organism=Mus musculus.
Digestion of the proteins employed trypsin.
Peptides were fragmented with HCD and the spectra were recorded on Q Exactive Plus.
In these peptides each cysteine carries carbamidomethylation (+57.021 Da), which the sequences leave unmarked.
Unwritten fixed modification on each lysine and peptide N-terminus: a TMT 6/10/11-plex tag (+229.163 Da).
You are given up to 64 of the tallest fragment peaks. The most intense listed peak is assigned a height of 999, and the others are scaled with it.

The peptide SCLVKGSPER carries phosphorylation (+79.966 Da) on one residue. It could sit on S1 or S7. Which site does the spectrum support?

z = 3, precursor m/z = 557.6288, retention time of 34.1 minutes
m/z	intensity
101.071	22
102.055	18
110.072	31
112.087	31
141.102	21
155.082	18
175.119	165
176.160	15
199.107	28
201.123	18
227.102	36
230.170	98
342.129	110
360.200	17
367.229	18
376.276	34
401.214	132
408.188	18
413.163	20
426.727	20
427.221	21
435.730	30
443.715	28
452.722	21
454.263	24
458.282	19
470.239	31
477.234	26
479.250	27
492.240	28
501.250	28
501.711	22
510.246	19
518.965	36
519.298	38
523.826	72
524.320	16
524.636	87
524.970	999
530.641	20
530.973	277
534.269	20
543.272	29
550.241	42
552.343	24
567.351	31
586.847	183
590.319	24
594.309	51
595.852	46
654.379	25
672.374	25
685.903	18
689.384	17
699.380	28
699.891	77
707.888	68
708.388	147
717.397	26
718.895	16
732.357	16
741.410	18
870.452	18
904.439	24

Modification site S7, peptide SCLVKGS[Phospho]PER. A modification at S7 accounts for b2 at 477.234, b5^2 at 523.826 and b6^2 at 552.343, whereas one at S1 does not.

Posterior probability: 99%
Fragment matches: {"y1": 175.12, "y3": 401.21, "b2": 477.23, "b3": 590.32, "b4": 689.38, "b5^2": 523.83, "b6^2": 552.34, "y4-H3PO4": 470.24, "b7-H3PO4^2": 586.85, "b9-H3PO4^2": 699.89, "parent-H3PO4^3": 524.97, "int(PE-CO)": 199.11, "int(PE)": 227.10, "immonium E": 102.06, "immonium R-NH3": 112.09, "intact tag": 230.17}